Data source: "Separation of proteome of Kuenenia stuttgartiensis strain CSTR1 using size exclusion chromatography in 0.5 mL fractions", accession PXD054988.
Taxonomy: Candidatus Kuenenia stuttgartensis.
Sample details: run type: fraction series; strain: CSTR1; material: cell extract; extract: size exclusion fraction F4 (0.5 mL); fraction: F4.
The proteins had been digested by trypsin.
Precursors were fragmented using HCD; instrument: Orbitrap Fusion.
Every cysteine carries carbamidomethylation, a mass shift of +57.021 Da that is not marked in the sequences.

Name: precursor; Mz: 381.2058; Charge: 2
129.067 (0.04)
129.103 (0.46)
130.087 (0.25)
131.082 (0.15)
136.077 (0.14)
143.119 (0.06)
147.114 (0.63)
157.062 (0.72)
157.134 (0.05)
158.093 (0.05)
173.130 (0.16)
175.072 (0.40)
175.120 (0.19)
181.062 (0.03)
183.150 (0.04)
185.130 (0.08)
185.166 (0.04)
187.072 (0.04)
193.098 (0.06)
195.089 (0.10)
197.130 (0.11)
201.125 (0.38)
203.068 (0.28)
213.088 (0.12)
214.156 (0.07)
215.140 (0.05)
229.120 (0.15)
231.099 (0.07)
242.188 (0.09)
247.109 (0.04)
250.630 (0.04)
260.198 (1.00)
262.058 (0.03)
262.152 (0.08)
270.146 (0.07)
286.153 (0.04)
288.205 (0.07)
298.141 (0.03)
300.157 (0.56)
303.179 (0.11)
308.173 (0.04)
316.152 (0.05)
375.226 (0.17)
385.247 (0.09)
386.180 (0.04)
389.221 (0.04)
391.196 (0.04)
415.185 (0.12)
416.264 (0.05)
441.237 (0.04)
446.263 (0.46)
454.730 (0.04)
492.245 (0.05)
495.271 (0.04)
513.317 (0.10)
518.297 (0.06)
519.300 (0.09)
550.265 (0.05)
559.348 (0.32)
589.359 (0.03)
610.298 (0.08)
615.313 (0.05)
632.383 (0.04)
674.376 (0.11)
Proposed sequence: SDIADIK
Conf.: firm
Other candidates: nothing close
Calculated monoisotopic mass: 760.3967 Da | Precursor mass error: +0.5 ppm | Explained intensity: 53% | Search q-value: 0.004 | Taxon: Kuenenia stuttgartiensis | Neutral mass: 760.397 Da | Order taken from the database: none
Assigned peaks:
y1-H2O+ 129.103
y1-NH3+ 130.087
y1+ 147.114
a2+ 175.072
b2+ 203.068
y2-H2O+ 242.188
y2+ 260.198
b3-H2O+ 298.141
int. DIA 300.157
b3+ 316.152
y3+ 375.226
int. DIAD 415.185
y4+ 446.263
y5+ 559.348
y6+ 674.376